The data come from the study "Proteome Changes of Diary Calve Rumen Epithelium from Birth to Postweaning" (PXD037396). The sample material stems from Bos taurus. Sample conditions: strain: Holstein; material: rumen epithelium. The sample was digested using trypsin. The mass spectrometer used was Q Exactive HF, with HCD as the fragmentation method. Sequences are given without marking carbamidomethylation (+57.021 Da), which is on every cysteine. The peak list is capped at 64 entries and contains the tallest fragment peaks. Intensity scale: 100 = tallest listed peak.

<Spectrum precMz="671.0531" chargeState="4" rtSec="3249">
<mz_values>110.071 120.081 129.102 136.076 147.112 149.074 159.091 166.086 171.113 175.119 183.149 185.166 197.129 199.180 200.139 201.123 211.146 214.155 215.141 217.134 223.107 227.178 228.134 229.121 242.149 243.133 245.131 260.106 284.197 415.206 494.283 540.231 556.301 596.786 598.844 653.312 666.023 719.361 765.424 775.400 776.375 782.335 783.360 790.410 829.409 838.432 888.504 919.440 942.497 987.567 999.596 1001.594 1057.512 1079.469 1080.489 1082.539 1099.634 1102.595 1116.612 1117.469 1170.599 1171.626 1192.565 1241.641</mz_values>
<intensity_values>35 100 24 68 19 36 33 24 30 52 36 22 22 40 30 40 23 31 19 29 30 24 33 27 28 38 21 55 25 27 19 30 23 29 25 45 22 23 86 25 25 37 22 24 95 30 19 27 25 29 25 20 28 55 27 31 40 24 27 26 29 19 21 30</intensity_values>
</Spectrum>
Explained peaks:
m/z 175.119: y1
m/z 556.301: y4
m/z 719.361: y5
m/z 790.410: y6
m/z 919.440: y7
m/z 1079.469: y8
m/z 1192.565: y9
m/z 596.786: y9^2
m/z 540.231: b5
m/z 653.312: b6
m/z 782.335: b7
m/z 1117.469: b10
m/z 110.071: Imm-H
m/z 136.076: Imm-Y
Proposed sequence: MVHN(deam)GIEYGDMQLICEAYHLMR
P(correct): 90%
Mods: deamidation on N4
Formula: C115H177N31O35S4
Calculated mass: 2680.1906 Da
Intensity explained: 24%
Bond coverage: 11 of 21
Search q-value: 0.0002